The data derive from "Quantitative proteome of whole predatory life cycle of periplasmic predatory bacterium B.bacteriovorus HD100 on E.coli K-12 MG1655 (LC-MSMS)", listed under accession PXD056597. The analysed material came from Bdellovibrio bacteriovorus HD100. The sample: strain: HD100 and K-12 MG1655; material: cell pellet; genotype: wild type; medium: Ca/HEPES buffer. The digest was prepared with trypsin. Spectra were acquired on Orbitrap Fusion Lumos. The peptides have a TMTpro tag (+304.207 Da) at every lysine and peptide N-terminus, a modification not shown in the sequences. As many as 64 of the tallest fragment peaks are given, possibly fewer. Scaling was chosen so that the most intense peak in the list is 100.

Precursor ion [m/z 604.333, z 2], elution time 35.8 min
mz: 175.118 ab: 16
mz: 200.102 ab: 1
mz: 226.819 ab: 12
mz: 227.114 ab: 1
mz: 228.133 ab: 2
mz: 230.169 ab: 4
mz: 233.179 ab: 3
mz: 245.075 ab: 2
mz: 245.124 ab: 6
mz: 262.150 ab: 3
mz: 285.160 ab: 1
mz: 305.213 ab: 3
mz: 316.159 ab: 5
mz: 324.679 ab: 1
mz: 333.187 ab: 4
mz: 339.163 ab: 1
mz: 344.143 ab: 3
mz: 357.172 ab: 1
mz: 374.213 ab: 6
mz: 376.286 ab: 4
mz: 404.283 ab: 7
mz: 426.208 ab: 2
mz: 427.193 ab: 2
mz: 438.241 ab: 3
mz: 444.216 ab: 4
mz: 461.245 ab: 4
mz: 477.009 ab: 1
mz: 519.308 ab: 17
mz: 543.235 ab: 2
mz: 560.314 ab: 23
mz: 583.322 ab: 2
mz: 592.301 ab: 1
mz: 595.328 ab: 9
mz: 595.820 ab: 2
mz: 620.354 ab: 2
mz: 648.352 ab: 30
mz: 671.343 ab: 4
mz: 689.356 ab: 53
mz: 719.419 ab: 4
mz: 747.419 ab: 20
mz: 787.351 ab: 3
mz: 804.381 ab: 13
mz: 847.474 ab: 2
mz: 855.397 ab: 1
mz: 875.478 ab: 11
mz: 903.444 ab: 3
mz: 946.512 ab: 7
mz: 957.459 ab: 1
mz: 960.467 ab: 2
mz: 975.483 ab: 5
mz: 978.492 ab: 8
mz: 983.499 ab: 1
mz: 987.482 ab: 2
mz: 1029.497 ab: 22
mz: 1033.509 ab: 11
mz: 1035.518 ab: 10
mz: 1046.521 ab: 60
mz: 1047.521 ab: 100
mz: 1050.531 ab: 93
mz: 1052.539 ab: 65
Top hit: VDEVQASR 99%
Molecular formula: C44[13C]7H87N13[15N]2O18 | Cleavages seen: 7 of 7 | Source protein: Uncharacterized protein (Bd0560, Q6MQB6) | Observed mass: 1206.651 Da | Stretches of unproven order: none
Interpreted peaks: y6 at 689.356, b3 at 648.352, y5 at 560.314, b4 at 747.419, b2 at 519.308, y1 at 175.118, y7 at 804.381, b5 at 875.478, parent-H2O^2+ at 595.328, b1 at 404.283, b6 at 946.512, y2-NH3 at 245.124, y3-NH3 at 316.159, a4 at 719.419, y4 at 461.245, a1 at 376.286, y3 at 333.187, y4-NH3 at 444.216, y6-H2O at 671.343, int DEV at 344.143, y7-NH3 at 787.351, y2 at 262.150, whole tag at 305.213, parent-NH3^2+ at 595.820, a3 at 620.354